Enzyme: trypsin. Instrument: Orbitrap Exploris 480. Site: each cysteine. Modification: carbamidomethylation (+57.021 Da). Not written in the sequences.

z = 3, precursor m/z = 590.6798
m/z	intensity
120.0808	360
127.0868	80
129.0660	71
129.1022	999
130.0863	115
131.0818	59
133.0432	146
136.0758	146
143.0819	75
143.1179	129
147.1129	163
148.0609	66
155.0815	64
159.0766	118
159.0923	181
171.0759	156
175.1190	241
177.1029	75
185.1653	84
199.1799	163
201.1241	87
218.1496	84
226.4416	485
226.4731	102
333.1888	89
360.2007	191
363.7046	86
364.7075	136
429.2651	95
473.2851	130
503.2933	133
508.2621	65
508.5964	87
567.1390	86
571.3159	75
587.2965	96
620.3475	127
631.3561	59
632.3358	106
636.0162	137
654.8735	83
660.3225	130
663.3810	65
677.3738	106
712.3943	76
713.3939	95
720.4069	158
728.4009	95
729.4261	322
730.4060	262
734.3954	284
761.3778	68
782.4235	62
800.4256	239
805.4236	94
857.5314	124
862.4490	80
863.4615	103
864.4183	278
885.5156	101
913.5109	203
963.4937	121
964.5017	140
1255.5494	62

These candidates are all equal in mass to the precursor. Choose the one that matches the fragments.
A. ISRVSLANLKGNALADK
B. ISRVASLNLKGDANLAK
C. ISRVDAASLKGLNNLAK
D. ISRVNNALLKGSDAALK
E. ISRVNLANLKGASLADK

C (ISRVDAASLKGLNNLAK). b and y ions matched to peaks: 2 for A, 5 for B, 12 for C, 3 for D and 2 for E.

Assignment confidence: 0.99
Assigned peaks: y1-H2O = 129.1022, y7 = 729.4261, b8 = 800.4256, b9 = 913.5109, y1 = 147.1129, b14^2 = 720.4069, y8 = 857.5314, y1-NH3 = 130.0863, precursor^2 = 885.5156, y8^2 = 429.2651, b7 = 713.3939, b2 = 201.1241, y2 = 218.1496, b13-NH3^2 = 654.8735, y7-NH3 = 712.3943, b5 = 571.3159, b13^2 = 663.3810, b8-H2O = 782.4235